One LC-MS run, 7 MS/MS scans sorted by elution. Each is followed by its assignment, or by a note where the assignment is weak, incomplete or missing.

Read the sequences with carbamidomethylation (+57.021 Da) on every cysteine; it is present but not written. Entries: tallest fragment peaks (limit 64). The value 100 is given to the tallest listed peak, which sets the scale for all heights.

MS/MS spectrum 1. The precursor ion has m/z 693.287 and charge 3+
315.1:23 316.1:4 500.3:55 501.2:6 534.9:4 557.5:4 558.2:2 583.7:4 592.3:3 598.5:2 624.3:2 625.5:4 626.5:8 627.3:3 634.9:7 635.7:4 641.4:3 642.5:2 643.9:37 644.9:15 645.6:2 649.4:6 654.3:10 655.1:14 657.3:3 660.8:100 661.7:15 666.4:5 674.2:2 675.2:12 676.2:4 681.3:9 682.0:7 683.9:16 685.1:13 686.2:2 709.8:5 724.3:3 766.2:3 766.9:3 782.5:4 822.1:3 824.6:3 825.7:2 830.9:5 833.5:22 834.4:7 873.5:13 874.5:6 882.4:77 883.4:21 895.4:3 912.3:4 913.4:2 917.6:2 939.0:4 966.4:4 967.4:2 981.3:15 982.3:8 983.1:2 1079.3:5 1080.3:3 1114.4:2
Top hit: GGSSEELHDS[Phospho]PRDNSDPAK [99%]
Fragment ions:
315.1 23 y3
316.1 4 ?
500.3 55 y9++
501.2 6 ?
534.9 4 y10-H3PO4++
557.5 4 ?
558.2 2 ?
583.7 4 ?
592.3 3 y11-H3PO4++
598.5 2 ?
624.3 2 ?
625.5 4 ?
626.5 8 y16+++
627.3 3 ?
634.9 7 ?
635.7 4 ?
641.4 3 y11++
642.5 2 ?
643.9 37 ?
644.9 15 ?
645.6 2 ?
649.4 6 ?
654.3 10 ?
655.1 14 ?
657.3 3 ?
660.8 100 prec-H3PO4+++
661.7 15 ?
666.4 5 ?
674.2 2 ?
675.2 12 b13-H3PO4++
676.2 4 ?
681.3 9 ?
682.0 7 ?
683.9 16 ?
685.1 13 ?
686.2 2 ?
709.8 5 y12++
724.3 3 b13++
766.2 3 ?
766.9 3 ?
782.5 4 ?
822.1 3 ?
824.6 3 ?
825.7 2 ?
830.9 5 y14++
833.5 22 b16-H3PO4++
834.4 7 ?
873.5 13 b16-H2O++
874.5 6 ?
882.4 77 b16++
883.4 21 ?
895.4 3 y15++
912.3 4 b9
913.4 2 b9 iso1
917.6 2 b18-H3PO4++
939.0 4 y16++
966.4 4 b18++
967.4 2 ?
981.3 15 ?
982.3 8 ?
983.1 2 ?
1079.3 5 b10
1080.3 3 b10 iso1
1114.4 2 ?

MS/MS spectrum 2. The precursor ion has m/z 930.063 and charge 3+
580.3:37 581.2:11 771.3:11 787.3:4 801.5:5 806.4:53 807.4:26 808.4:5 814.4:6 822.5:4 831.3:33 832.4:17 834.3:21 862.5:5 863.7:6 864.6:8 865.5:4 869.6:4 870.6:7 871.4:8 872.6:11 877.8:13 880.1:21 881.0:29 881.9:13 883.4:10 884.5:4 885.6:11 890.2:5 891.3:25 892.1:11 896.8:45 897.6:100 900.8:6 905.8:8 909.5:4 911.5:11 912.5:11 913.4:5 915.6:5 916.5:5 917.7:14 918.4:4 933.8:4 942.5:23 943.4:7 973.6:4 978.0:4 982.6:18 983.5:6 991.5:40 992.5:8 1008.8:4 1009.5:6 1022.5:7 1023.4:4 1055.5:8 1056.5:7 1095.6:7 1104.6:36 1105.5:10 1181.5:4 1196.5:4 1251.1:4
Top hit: SAEPTREPGAEAESGS[Phospho]ESEPEPGPGPR with an M+1 precursor [45%] / SAEPTREPGAEAES[Phospho]GSESEPEPGPGPR with an M+1 precursor [40%]
Fragment ions (first sequence):
580.3 37 y6
581.2 11 y6 iso1
771.3 11 b7
787.3 4 ?
801.5 5 ?
806.4 53 y8
807.4 26 y8 iso1
808.4 5 ?
814.4 6 ?
822.5 4 ?
831.3 33 ?
832.4 17 ?
834.3 21 b17-H3PO4++ or y24+++
862.5 5 ?
863.7 6 ?
864.6 8 ?
865.5 4 ?
869.6 4 ?
870.6 7 ?
871.4 8 ?
872.6 11 ?
877.8 13 b18-H3PO4++
880.1 21 ?
881.0 29 ?
881.9 13 ?
883.4 10 b17++
884.5 4 ?
885.6 11 ?
890.2 5 ?
891.3 25 ?
892.1 11 ?
896.8 45 ?
897.6 100 ?
900.8 6 ?
905.8 8 ?
909.5 4 ?
911.5 11 y19-H3PO4++
912.5 11 ?
913.4 5 ?
915.6 5 ?
916.5 5 ?
917.7 14 ?
918.4 4 ?
933.8 4 ?
942.5 23 b19-H3PO4++
943.4 7 ?
973.6 4 ?
978.0 4 ?
982.6 18 b19-H2O++
983.5 6 ?
991.5 40 b19++
992.5 8 ?
1008.8 4 ?
1009.5 6 ?
1022.5 7 y10
1023.4 4 y10 iso1
1055.5 8 b21-H3PO4++
1056.5 7 ?
1095.6 7 ?
1104.6 36 b21++
1105.5 10 ?
1181.5 4 ?
1196.5 4 b12
1251.1 4 ?

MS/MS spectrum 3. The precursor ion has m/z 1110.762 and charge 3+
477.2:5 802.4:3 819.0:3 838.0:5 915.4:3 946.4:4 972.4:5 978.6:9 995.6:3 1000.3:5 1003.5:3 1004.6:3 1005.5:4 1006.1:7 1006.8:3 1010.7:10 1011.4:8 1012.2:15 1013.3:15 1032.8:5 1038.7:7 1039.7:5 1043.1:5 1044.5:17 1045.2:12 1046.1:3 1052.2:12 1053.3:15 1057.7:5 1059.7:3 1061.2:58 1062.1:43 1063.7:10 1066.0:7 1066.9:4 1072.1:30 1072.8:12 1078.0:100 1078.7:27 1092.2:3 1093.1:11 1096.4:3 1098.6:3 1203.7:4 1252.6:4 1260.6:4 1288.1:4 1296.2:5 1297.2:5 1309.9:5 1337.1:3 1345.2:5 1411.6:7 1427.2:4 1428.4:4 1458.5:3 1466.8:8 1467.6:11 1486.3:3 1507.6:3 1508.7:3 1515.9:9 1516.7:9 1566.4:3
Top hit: TPTPLMANDS[Phospho]TETSEAGEEEEDHEGDSENK with an M+1 precursor [30%] / TPTPLMANDSTETS[Phospho]EAGEEEEDHEGDSENK with an M+1 precursor [25%] / TPTPLMANDSTET[Phospho]SEAGEEEEDHEGDSENK with an M+1 precursor [15%] / TPTPLMANDST[Phospho]ETSEAGEEEEDHEGDSENK with an M+1 precursor [15%]
Fragment ions (first sequence):
477.2 5 y4
802.4 3 ?
819.0 3 ?
838.0 5 y15++
915.4 3 y8
946.4 4 ?
972.4 5 ?
978.6 9 y26+++
995.6 3 ?
1000.3 5 ?
1003.5 3 ?
1004.6 3 ?
1005.5 4 ?
1006.1 7 ?
1006.8 3 ?
1010.7 10 y27+++
1011.4 8 ?
1012.2 15 ?
1013.3 15 y9-NH3
1032.8 5 ?
1038.7 7 ?
1039.7 5 ?
1043.1 5 ?
1044.5 17 y28+++ or y29-H3PO4+++
1045.2 12 ?
1046.1 3 ?
1052.2 12 y19-H2O++ or y19-NH3++
1053.3 15 ?
1057.7 5 ?
1059.7 3 ?
1061.2 58 y19++
1062.1 43 ?
1063.7 10 ?
1066.0 7 ?
1066.9 4 ?
1072.1 30 ?
1072.8 12 ?
1078.0 100 prec-H3PO4+++
1078.7 27 ?
1092.2 3 ?
1093.1 11 ?
1096.4 3 ?
1098.6 3 ?
1203.7 4 y22-H3PO4++
1252.6 4 y22++
1260.6 4 y23-H3PO4++
1288.1 4 ?
1296.2 5 y24-H3PO4++
1297.2 5 ?
1309.9 5 ?
1337.1 3 ?
1345.2 5 y24++
1411.6 7 ?
1427.2 4 b26++
1428.4 4 ?
1458.5 3 ?
1466.8 8 ?
1467.6 11 ?
1486.3 3 b28-H3PO4++
1507.6 3 ?
1508.7 3 ?
1515.9 9 y27++
1516.7 9 ?
1566.4 3 ?

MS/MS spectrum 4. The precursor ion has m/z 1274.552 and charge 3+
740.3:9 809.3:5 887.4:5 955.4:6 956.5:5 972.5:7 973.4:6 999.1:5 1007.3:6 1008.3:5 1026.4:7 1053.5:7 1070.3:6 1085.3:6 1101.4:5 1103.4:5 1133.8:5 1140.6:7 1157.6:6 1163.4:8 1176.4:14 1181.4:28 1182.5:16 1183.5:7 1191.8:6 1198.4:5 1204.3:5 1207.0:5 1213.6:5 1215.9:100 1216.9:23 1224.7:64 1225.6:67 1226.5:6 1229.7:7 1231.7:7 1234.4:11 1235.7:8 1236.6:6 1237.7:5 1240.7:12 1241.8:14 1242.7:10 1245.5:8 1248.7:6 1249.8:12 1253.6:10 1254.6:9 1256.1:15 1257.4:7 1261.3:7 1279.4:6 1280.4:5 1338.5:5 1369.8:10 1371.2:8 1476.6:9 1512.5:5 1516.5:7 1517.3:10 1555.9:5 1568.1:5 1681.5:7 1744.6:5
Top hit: IVEGQGQGADAGPSADEVNNNTCSAVPPEGLMDS[Phospho]PEK with an M+1 precursor [35%]
Fragment ions:
740.3 9 ?
809.3 5 ?
887.4 5 ?
955.4 6 ?
956.5 5 ?
972.5 7 ?
973.4 6 ?
999.1 5 ?
1007.3 6 ?
1008.3 5 ?
1026.4 7 b11
1053.5 7 ?
1070.3 6 ?
1085.3 6 y9
1101.4 5 ?
1103.4 5 ?
1133.8 5 ?
1140.6 7 ?
1157.6 6 ?
1163.4 8 ?
1176.4 14 ?
1181.4 28 y11-H3PO4
1182.5 16 ?
1183.5 7 ?
1191.8 6 ?
1198.4 5 ?
1204.3 5 ?
1207.0 5 ?
1213.6 5 ?
1215.9 100 ?
1216.9 23 ?
1224.7 64 ?
1225.6 67 ?
1226.5 6 ?
1229.7 7 ?
1231.7 7 ?
1234.4 11 ?
1235.7 8 ?
1236.6 6 ?
1237.7 5 ?
1240.7 12 ?
1241.8 14 prec-H3PO4+++
1242.7 10 ?
1245.5 8 ?
1248.7 6 ?
1249.8 12 ?
1253.6 10 ?
1254.6 9 ?
1256.1 15 ?
1257.4 7 ?
1261.3 7 ?
1279.4 6 y11
1280.4 5 y11 iso1
1338.5 5 b15
1369.8 10 y25++
1371.2 8 ?
1476.6 9 ?
1512.5 5 ?
1516.5 7 ?
1517.3 10 ?
1555.9 5 ?
1568.1 5 ?
1681.5 7 ?
1744.6 5 ?

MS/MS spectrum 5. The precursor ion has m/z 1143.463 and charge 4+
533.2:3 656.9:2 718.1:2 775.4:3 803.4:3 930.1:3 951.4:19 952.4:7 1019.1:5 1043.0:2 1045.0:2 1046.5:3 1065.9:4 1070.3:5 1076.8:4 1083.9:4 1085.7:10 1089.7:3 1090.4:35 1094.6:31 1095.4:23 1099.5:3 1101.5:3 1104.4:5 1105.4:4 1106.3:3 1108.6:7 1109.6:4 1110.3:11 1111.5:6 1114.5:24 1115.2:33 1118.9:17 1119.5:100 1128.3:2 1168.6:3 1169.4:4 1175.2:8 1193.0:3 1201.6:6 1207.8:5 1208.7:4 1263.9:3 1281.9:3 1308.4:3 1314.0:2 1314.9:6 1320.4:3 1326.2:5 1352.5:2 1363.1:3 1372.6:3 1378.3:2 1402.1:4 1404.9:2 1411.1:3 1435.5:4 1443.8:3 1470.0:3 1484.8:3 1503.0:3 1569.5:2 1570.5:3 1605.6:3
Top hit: unassigned

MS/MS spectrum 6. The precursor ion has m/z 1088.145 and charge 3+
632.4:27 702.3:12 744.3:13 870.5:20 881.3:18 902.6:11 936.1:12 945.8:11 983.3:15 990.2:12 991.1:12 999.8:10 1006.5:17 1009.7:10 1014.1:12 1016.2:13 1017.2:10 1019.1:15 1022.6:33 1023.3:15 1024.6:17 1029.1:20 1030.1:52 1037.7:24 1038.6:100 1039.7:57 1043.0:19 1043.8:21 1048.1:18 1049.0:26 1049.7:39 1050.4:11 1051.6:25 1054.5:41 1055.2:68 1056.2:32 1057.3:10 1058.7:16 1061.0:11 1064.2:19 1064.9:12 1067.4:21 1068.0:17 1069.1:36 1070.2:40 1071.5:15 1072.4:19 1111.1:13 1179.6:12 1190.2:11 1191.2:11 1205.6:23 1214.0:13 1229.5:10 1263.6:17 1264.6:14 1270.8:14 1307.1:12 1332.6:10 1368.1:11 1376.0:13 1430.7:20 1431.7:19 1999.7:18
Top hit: YIFSPGGLSES[Phospho]PGQLEQQPES[Phospho]PLNENQR with an M+1 precursor [85%]
Fragment ions:
632.4 27 y10++
702.3 12 ?
744.3 13 ?
870.5 20 y7
881.3 18 y14++
902.6 11 ?
936.1 12 b17++
945.8 11 y15++
983.3 15 ?
990.2 12 ?
991.1 12 ?
999.8 10 b19-H3PO4++ or b18++
1006.5 17 ?
1009.7 10 ?
1014.1 12 ?
1016.2 13 ?
1017.2 10 ?
1019.1 15 ?
1022.6 33 y17++
1023.3 15 ?
1024.6 17 ?
1029.1 20 ?
1030.1 52 ?
1037.7 24 y8
1038.6 100 ?
1039.7 57 ?
1043.0 19 ?
1043.8 21 ?
1048.1 18 ?
1049.0 26 ?
1049.7 39 ?
1050.4 11 ?
1051.6 25 b10
1054.5 41 ?
1055.2 68 prec-H3PO4+++
1056.2 32 ?
1057.3 10 ?
1058.7 16 ?
1061.0 11 ?
1064.2 19 b20-H3PO4++
1064.9 12 ?
1067.4 21 ?
1068.0 17 ?
1069.1 36 ?
1070.2 40 ?
1071.5 15 ?
1072.4 19 ?
1111.1 13 ?
1179.6 12 ?
1190.2 11 ?
1191.2 11 ?
1205.6 23 ?
1214.0 13 y20++
1229.5 10 ?
1263.6 17 y10
1264.6 14 y10 iso1
1270.8 14 y21++
1307.1 12 ?
1332.6 10 ?
1368.1 11 ?
1376.0 13 y24++
1430.7 20 ?
1431.7 19 ?
1999.7 18 ?

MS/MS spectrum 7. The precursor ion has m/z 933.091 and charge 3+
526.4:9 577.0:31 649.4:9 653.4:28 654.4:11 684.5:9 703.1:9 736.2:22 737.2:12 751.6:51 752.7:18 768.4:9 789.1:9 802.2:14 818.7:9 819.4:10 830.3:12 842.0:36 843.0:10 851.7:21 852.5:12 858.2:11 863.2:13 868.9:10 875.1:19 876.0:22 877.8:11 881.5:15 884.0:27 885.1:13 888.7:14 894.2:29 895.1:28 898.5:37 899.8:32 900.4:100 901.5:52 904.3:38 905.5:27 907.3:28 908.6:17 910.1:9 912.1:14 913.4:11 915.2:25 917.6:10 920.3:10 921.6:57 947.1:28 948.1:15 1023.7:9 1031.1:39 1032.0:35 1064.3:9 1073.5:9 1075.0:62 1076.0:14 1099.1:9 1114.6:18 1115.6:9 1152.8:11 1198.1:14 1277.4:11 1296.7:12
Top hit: DEPPPLSPAPLT[Phospho]PAT[Phospho]PSSLDPFFSR with an M+1 precursor [80%]
Fragment ions:
526.4 9 ?
577.0 31 y10++
649.4 9 b6
653.4 28 y5
654.4 11 y5 iso1
684.5 9 ?
703.1 9 y12++
736.2 22 b7
737.2 12 b7 iso1
751.6 51 y13++
752.7 18 ?
768.4 9 y6
789.1 9 ?
802.2 14 ?
818.7 9 ?
819.4 10 ?
830.3 12 ?
842.0 36 y14++
843.0 10 ?
851.7 21 ?
852.5 12 ?
858.2 11 ?
863.2 13 ?
868.9 10 ?
875.1 19 ?
876.0 22 ?
877.8 11 ?
881.5 15 y7
884.0 27 ?
885.1 13 ?
888.7 14 ?
894.2 29 ?
895.1 28 ?
898.5 37 y15++
899.8 32 ?
900.4 100 prec-H3PO4+++
901.5 52 ?
904.3 38 b9
905.5 27 b9 iso1
907.3 28 ?
908.6 17 ?
910.1 9 ?
912.1 14 ?
913.4 11 ?
915.2 25 ?
917.6 10 ?
920.3 10 ?
921.6 57 ?
947.1 28 y16++
948.1 15 ?
1023.7 9 b20-H3PO4++
1031.1 39 y18++
1032.0 35 ?
1064.3 9 ?
1073.5 9 ?
1075.0 62 ?
1076.0 14 ?
1099.1 9 ?
1114.6 18 b11
1115.6 9 b11 iso1
1152.8 11 ?
1198.1 14 ?
1277.4 11 ?
1296.7 12 ?

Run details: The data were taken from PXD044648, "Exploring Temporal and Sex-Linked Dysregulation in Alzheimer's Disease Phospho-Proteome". This sample is of Mus musculus origin. Global hippocampal phosphoproteome profiling of the 5XFAD familial Alzheimer's disease mouse model versus wild-type mice across three ages (three, six and nine months) with equal numbers of males and females. These runs belong to the nine-month time point. The sample: material: hippocampus; time: 9 months of age; extract: TiO2-enriched phosphopeptides. The sample was digested using trypsin. Acquisition details: instrument LTQ Orbitrap Elite, fragmentation CID. Fragment m/z values are accurate only to about 0.5.